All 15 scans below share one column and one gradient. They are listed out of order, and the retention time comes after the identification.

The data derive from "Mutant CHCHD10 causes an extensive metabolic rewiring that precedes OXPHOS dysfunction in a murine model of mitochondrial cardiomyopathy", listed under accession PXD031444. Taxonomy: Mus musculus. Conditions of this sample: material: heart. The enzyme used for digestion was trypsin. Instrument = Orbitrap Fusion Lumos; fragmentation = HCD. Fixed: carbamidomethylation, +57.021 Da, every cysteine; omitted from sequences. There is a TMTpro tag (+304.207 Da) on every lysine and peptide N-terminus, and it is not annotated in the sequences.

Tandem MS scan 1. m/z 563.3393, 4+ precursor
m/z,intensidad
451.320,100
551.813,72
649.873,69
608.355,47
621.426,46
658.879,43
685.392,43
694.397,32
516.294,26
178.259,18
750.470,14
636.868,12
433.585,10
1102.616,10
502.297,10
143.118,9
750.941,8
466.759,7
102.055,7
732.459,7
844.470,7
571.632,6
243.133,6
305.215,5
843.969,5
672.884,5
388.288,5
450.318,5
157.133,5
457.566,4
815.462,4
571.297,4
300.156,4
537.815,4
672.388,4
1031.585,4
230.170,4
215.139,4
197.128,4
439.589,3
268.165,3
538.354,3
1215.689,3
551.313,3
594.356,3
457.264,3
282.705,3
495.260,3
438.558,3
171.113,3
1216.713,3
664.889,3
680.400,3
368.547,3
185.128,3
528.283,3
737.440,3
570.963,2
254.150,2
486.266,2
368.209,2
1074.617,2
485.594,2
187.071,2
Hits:
1. REVENVAITALEGLK (99%)
Matched peaks: 451.32 y1 | 551.81 b7 2+ | 649.87 b9-H2O 2+ | 608.36 b8 2+ | 621.43 y3 | 658.88 b9 2+ | 685.39 b10-H2O 2+ | 694.40 b10 2+ | 516.29 b6 2+ | 750.47 y4 | 1102.62 b7 | 143.12 int. VA-CO | 750.94 b11 2+ | 466.76 b5 2+ | 102.06 E immonium | 732.46 y4-H2O | 844.47 b13 2+ M+1 | 243.13 int. LE | 305.22 cleaved tag | 843.97 b13 2+ | 157.13 int. AI-CO | 815.46 b12 2+ | 300.16 int. LEG | 1031.59 b6 | 215.14 int. IT | 197.13 int. IT-H2O | 282.71 y2 2+ | 171.11 int. VA | 185.13 int. AI | 1074.62 a7 | 187.07 int. EG
Elution time: 89.9 minutes

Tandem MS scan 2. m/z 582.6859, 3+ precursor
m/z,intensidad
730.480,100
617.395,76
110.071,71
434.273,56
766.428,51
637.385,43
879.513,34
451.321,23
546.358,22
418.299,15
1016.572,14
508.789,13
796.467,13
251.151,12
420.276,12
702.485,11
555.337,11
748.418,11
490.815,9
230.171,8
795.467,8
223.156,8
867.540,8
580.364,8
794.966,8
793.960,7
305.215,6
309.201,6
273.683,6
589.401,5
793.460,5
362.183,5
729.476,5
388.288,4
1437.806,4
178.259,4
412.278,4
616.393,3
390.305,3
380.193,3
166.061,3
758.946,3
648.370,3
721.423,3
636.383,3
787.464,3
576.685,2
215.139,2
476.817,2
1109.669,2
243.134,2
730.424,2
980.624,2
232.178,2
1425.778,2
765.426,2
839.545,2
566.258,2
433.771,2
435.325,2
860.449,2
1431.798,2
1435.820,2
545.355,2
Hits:
1. LQAIHLEGEK (99%)
Matched peaks: 730.48 b4 | 617.40 b3 | 110.07 H immonium | 434.27 b5 2+ | 766.43 y4 | 637.39 y3 | 879.51 y5 | 451.32 y1 | 546.36 b2 | 418.30 b1 | 1016.57 y6 | 508.79 y6 2+ | 251.15 int. IH | 702.49 a4 | 555.34 b7 2+ | 748.42 y4-H2O | 490.82 b6 2+ | 223.16 int. IH-CO | 867.54 b5 | 580.36 y2 | 305.22 cleaved tag | 589.40 a3 | 362.18 int. HLE-H2O | 390.31 a1 | 380.19 int. HLE | 648.37 b9 2+ | 576.69 prec-H2O 3+ | 215.14 int. LE-CO | 1109.67 b7 | 243.13 int. LE | 980.62 b6 | 839.55 a5
Elution time: 53.3 minutes

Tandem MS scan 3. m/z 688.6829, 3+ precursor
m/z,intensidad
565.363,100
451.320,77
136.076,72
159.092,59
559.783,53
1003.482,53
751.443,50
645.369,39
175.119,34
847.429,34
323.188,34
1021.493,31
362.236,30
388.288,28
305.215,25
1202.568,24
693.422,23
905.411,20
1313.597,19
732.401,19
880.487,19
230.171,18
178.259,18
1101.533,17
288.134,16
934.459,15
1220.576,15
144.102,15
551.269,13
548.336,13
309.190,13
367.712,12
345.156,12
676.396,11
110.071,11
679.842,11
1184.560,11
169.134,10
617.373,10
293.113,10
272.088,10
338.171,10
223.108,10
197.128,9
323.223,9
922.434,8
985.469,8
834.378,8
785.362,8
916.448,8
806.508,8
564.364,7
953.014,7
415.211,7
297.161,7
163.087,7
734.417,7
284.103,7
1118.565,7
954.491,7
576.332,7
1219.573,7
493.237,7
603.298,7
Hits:
1. GPWSDSSYEWNK (99%)
Matched peaks: 565.36 y2 | 451.32 y1 | 136.08 Y immonium | 159.09 W immonium | 1003.48 b7-H2O | 751.44 y3 | 645.37 b3 | 847.43 b5 | 1021.49 b7 | 362.24 b1 | 305.22 cleaved tag | 1313.60 b9 | 732.40 b4 | 880.49 y4 | 934.46 b6 | 548.34 y2-NH3 | 367.71 y3-NH3 2+ | 1184.56 b8 | 617.37 a3 | 293.11 int. YE | 916.45 b6-H2O | 734.42 y3-NH3
Elution time: 64.4 minutes

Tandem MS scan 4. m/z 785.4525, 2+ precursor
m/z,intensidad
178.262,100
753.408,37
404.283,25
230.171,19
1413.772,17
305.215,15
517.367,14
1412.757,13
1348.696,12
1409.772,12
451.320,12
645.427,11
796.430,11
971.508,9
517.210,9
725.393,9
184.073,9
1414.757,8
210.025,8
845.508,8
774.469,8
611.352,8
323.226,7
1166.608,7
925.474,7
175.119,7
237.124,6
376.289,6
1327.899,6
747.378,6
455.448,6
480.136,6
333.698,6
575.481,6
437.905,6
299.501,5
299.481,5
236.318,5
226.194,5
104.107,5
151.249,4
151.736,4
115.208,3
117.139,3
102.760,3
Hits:
1. VLQEANCK (99%)
Matched peaks: 404.28 b1 | 305.22 cleaved tag | 517.37 b2 | 451.32 y1 | 645.43 b3 | 796.43 y4 | 725.39 y3 | 845.51 b5 | 774.47 b4 | 611.35 y2 | 1166.61 y7 | 925.47 y5 | 376.29 a1
Elution time: 38.8 minutes

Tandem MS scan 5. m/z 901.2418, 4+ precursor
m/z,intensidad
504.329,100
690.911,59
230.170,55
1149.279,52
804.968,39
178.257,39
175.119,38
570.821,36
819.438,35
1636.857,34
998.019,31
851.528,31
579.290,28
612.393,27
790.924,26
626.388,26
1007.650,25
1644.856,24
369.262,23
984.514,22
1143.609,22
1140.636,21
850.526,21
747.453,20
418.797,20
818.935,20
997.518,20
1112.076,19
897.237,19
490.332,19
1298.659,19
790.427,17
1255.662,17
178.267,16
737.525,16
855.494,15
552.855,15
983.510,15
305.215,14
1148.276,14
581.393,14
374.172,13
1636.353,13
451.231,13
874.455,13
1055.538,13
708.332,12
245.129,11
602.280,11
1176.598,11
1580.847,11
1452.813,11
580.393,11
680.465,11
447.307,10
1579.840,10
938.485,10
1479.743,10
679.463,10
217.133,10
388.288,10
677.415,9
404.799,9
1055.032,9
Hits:
1. KVGNPFELDTQQGPQVDKEQFER (99%)
Matched peaks: 504.33 b4 2+ | 690.91 b7 2+ | 804.97 b9 2+ | 175.12 y1 | 570.82 y6 2+ | 819.44 y11 2+ M+1 | 1636.86 y11 | 998.02 y14 2+ M+1 | 579.29 y4 | 790.92 y10 2+ M+1 | 626.39 b6 2+ | 1007.65 b4 | 369.26 b1 2+ | 1140.64 y6 | 747.45 b8 2+ | 418.80 b2 2+ | 818.94 y11 2+ | 997.52 y14 2+ | 790.43 y10 2+ | 1255.66 y7 | 855.49 b10 2+ | 552.86 b5 2+ | 305.22 cleaved tag | 374.17 int. PFE | 451.23 y3 | 874.46 y12-NH3 2+ | 1055.54 y15 2+ M+1 | 708.33 y5 | 245.13 int. PF | 602.28 int. PFELD | 1580.85 y10 M+1 | 447.31 b3 2+ | 1579.84 y10 | 938.49 y13-NH3 2+ | 217.13 int. PF-CO | 1055.03 y15 2+
Elution time: 63.5 minutes

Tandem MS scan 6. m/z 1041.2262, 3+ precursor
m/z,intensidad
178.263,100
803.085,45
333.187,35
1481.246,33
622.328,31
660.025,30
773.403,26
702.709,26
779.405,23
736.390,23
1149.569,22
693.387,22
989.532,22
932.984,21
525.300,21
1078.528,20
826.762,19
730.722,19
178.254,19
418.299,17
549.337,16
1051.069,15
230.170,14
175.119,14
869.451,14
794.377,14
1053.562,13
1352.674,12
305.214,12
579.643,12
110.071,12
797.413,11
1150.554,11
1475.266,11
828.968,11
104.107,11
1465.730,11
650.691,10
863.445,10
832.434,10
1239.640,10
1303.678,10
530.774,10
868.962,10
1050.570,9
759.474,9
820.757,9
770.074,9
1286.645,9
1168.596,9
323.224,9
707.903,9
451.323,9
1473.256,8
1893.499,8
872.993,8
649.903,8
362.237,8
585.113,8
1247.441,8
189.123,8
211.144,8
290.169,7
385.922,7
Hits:
1. GYPAHTEEDKQIQTEAAQLLTGL (99%)
Matched peaks: 693.39 b4 | 989.53 b12 2+ | 932.98 b11 2+ | 525.30 b2 | 1053.56 b13 2+ | 305.21 cleaved tag | 110.07 H immonium | 1239.64 b17 2+ | 1303.68 b18 2+ | 530.77 b7 2+ | 868.96 b10 2+ | 1168.60 b15 2+ | 362.24 b1 | 189.12 y2 | 290.17 y3
Probably co-isolated: LMPLLRQEELESVEAGVQGGAFEGTR (3+, m/z 1040.88): 175.12 y1 | 333.19 y3 | 549.34 b2 | 759.47 b4 | 794.38 y8 | 1078.53 y11 | 1149.57 y12
Elution time: 91.0 minutes

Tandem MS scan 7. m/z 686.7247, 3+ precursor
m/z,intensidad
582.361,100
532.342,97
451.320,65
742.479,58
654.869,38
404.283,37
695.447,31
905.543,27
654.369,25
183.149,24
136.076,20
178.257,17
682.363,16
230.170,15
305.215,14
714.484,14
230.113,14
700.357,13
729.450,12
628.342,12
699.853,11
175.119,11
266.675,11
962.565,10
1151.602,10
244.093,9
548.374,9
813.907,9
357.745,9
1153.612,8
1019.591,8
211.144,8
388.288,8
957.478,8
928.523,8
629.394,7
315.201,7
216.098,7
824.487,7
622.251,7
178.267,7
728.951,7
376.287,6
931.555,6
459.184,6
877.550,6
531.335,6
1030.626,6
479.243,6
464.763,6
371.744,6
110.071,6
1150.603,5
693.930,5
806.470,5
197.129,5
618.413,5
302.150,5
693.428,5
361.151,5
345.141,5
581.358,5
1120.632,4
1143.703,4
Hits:
1. VQPIYGGTNEIMK (99%)
Matched peaks: 582.36 y2 | 532.34 b2 | 451.32 y1 | 742.48 b4 | 404.28 b1 | 695.45 y3 | 905.54 b5 | 183.15 int. PI-CO | 136.08 Y immonium | 305.22 cleaved tag | 714.48 a4 | 962.57 b6 | 244.09 int. NE | 1153.61 y8 | 1019.59 b7 | 211.14 int. PI | 629.39 b3 | 216.10 int. TN | 824.49 y4 | 376.29 a1 | 877.55 a5 | 806.47 y4-H2O | 345.14 int. TNE | 1120.63 b8
Elution time: 62.2 minutes

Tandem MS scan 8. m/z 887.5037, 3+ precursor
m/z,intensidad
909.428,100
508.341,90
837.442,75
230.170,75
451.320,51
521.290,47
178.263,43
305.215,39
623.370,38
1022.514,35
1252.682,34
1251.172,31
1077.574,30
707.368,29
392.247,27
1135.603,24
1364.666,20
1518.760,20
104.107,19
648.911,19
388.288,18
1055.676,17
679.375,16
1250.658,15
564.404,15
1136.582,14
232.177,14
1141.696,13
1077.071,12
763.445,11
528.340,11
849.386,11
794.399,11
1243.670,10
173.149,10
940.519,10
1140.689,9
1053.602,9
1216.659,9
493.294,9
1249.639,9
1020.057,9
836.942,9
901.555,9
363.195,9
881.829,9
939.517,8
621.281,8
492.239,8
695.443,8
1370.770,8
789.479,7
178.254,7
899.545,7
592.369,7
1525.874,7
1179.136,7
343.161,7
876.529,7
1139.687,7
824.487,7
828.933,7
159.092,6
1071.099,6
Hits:
1. SEWSDLLNDLQKDGK (90%)
Matched peaks: 909.43 b5 | 508.34 y2 | 451.32 y1 | 521.29 b2 | 305.22 cleaved tag | 623.37 y3 | 1022.51 b6 | 707.37 b3 | 392.25 b1 | 1135.60 b7 | 1364.67 b9 | 648.91 y6 2+ | 1055.68 y4 | 679.38 a3 | 1077.07 b13 2+ | 763.45 y8 2+ | 528.34 y4 2+ | 794.40 b4 | 493.29 a2 | 1249.64 b8 | 789.48 int. DLQK | 592.37 y5 2+ | 1525.87 y8 | 343.16 int. LND | 876.53 y10 2+ | 159.09 W immonium
Elution time: 91.3 minutes

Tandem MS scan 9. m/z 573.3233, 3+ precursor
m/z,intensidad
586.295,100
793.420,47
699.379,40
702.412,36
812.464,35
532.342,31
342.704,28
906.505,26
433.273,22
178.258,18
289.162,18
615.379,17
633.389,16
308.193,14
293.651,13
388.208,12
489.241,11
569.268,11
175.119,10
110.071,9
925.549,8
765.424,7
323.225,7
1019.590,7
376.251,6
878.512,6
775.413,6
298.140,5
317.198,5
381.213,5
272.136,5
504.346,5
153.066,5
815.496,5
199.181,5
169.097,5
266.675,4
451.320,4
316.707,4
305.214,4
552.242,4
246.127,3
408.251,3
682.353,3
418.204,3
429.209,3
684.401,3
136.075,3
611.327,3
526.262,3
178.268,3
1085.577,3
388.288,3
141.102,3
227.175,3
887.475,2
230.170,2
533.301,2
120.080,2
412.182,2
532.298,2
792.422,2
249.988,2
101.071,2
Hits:
1. AGVTCIILPAENR (99%)
Matched peaks: 586.30 y5 | 793.42 b5 | 699.38 y6 | 812.46 y7 | 532.34 b3 | 906.51 b6 | 433.27 b2 | 289.16 y2 | 615.38 b4-H2O | 633.39 b4 | 293.65 y5 2+ | 489.24 y4 | 569.27 y5-NH3 | 175.12 y1 | 925.55 y8 | 765.42 a5 | 1019.59 b7 | 376.25 b1 | 878.51 a6 | 775.41 b5-H2O | 298.14 int. PAE | 272.14 y2-NH3 | 504.35 a3 | 199.18 int. II-CO | 169.10 int. PA | 305.21 cleaved tag | 682.35 y6-NH3 | 418.20 y3 | 1085.58 y9 | 141.10 int. PA-CO | 227.18 int. II | 412.18 int. PAEN
Elution time: 62.3 minutes

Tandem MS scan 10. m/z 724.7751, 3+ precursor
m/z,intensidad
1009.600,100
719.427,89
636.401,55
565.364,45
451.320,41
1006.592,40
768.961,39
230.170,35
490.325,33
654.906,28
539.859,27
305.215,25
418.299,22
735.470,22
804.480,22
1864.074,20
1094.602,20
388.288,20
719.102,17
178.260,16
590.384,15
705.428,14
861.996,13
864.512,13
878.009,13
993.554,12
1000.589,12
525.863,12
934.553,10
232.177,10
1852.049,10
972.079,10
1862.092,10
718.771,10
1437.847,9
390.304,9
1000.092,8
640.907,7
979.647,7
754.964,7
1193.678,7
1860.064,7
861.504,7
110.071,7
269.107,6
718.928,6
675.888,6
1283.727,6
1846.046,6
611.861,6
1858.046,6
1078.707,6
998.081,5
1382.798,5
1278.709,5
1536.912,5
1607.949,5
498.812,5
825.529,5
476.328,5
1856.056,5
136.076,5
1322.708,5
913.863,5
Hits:
1. IKEVTEEVANK (99%)
Matched peaks: 719.43 b7 2+ | 636.40 y3 | 565.36 y2 | 451.32 y1 | 768.96 b8 2+ | 490.33 b3 2+ | 654.91 b6 2+ | 539.86 b4 2+ | 305.22 cleaved tag | 418.30 b1 | 735.47 y4 | 804.48 b9 2+ | 1094.60 y7 | 719.10 prec-NH3 3+ | 590.38 b5 2+ | 864.51 y5 | 878.01 y10 2+ | 993.55 y6 | 718.77 prec-H2O 3+ | 1437.85 b7 | 390.30 a1 | 979.65 b3 | 1193.68 y8 | 861.50 b10 2+ | 1078.71 b4 | 1536.91 b8 | 1607.95 b9 | 1322.71 y9
Elution time: 58.3 minutes

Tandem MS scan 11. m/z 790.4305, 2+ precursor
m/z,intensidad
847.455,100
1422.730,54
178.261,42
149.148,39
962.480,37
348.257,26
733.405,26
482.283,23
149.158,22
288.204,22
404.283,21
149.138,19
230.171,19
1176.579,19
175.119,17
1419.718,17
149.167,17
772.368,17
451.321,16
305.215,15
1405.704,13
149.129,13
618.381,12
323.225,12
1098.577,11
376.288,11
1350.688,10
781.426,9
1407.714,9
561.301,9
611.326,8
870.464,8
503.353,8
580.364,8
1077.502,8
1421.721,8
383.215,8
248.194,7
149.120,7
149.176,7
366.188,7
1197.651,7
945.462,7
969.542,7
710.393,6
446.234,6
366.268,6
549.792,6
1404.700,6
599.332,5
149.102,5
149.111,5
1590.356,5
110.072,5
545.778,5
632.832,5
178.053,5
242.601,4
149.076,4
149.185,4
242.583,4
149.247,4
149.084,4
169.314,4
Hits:
1. VVDDHVEVHAR (99%)
Matched peaks: 847.46 y7 | 962.48 y8 | 733.41 b4 | 482.28 y4 | 404.28 b1 | 1176.58 y10 | 175.12 y1 | 305.22 cleaved tag | 618.38 b3 | 1098.58 b7 | 376.29 a1 | 781.43 prec-H2O 2+ | 611.33 y5 | 870.46 b5 | 503.35 b2 | 1077.50 y9 | 383.22 y3 | 366.19 y3-NH3 | 1197.65 b8 | 945.46 y8-NH3 | 969.54 b6 | 710.39 y6 | 549.79 b7 2+ | 599.33 b8 2+ | 110.07 H immonium
Elution time: 19.8 minutes

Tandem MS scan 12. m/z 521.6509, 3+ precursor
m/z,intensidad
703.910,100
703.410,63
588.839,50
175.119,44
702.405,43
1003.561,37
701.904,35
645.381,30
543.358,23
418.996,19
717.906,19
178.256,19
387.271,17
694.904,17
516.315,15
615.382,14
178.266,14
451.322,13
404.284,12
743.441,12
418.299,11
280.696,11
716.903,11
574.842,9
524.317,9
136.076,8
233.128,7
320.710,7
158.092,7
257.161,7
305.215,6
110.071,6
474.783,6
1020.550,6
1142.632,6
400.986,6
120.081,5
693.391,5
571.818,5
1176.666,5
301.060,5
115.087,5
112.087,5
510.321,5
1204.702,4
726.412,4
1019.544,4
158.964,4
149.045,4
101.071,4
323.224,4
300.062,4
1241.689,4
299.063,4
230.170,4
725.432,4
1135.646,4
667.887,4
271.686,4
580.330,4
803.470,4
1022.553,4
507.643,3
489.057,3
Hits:
1. VRPYQVELVR (99%)
Matched peaks: 588.84 b7 2+ | 175.12 y1 | 1003.56 y8 | 645.38 b8 2+ | 543.36 b2-NH3 | 387.27 y3 | 516.32 y4 | 615.38 y5 | 404.28 b1 | 743.44 y6 | 280.70 b2 2+ | 524.32 b6 2+ | 136.08 Y immonium | 320.71 b3-NH3 2+ | 158.09 y1-NH3 | 257.16 y2-NH3 | 305.22 cleaved tag | 474.78 b5 2+ | 1142.63 y9-NH3 | 571.82 y9-NH3 2+ | 1176.67 b7 | 112.09 R-NH3 immonium | 726.41 y6-NH3 | 101.07 Q immonium | 725.43 y6-H2O | 580.33 y9 2+ | 803.47 b4-NH3
Elution time: 44.5 minutes

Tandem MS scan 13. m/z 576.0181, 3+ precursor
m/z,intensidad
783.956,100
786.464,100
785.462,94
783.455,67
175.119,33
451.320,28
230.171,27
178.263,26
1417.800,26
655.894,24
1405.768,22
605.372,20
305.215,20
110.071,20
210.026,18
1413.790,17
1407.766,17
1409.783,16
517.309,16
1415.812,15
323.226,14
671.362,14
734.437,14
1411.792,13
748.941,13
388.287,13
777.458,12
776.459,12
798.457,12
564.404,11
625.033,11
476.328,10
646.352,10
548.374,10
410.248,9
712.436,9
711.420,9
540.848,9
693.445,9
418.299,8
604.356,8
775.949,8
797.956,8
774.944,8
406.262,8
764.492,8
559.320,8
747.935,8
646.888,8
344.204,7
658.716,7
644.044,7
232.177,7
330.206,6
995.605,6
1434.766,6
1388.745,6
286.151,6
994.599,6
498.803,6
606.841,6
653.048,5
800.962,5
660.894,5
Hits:
1. TLKEETLQR (99%)
Matched peaks: 175.12 y1 | 655.89 b6 2+ | 605.37 b5 2+ | 305.22 cleaved tag | 517.31 y4 | 776.46 b8 2+ | 476.33 b3 2+ | 646.35 y5 | 712.44 b7 2+ | 540.85 b4 2+ | 604.36 y7 2+ | 406.26 b1 | 646.89 b6-H2O 2+ | 286.15 y2-NH3 | 660.89 y8 2+
Elution time: 33.2 minutes

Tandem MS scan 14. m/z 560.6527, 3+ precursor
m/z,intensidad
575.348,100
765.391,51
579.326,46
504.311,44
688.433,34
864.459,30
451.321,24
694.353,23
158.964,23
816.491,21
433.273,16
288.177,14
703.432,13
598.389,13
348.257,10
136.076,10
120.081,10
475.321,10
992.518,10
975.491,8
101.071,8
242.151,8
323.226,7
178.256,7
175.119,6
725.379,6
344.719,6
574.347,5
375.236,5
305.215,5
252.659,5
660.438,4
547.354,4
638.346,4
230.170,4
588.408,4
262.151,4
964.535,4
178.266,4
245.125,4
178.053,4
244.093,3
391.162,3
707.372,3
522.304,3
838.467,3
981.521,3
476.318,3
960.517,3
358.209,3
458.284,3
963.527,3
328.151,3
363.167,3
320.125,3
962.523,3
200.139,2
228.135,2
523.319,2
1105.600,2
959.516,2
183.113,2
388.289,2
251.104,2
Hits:
1. QAALQVADGFISR (99%)
Matched peaks: 575.35 b3 | 765.39 y7 | 579.33 y5 | 504.31 b2 | 688.43 b4 | 864.46 y8 | 694.35 y6 | 816.49 b5 | 433.27 b1 | 120.08 F immonium | 992.52 y9 | 975.49 y9-NH3 | 101.07 Q immonium | 242.15 int. LQ | 175.12 y1 | 375.24 y3 | 305.22 cleaved tag | 660.44 a4 | 547.35 a3 | 262.15 y2 | 245.13 y2-NH3 | 244.09 int. ADG | 391.16 int. ADGF | 522.30 y4 | 476.32 a2 | 358.21 y3-NH3 | 320.13 int. DGF | 200.14 int. QV-CO | 228.14 int. QV | 1105.60 y10
Elution time: 72.2 minutes

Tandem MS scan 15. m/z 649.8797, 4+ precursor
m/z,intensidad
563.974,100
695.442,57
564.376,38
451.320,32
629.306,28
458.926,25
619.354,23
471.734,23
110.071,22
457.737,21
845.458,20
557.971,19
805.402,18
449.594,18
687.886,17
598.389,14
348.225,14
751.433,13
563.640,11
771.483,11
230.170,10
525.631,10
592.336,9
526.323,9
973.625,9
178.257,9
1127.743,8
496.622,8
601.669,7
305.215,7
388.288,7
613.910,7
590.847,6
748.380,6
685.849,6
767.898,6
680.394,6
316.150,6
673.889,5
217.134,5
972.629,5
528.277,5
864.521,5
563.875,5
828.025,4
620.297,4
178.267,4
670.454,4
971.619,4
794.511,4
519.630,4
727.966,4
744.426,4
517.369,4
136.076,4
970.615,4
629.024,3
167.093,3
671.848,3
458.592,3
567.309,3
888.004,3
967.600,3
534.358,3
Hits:
1. KAQDEGHLSDIVPFK (99%)
Matched peaks: 563.97 b10 3+ | 695.44 y3 | 451.32 y1 | 458.93 b7 3+ | 619.35 b6 2+ | 110.07 H immonium | 845.46 b10 2+ | 687.89 b7 2+ | 598.39 y2 | 348.23 y3 2+ | 525.63 b9 3+ | 526.32 b4 2+ | 496.62 b8 3+ | 601.67 b11 3+ | 305.22 cleaved tag | 590.85 b5 2+ | 316.15 int. LSD | 794.51 y4 | 744.43 b8 2+
Elution time: 59.2 minutes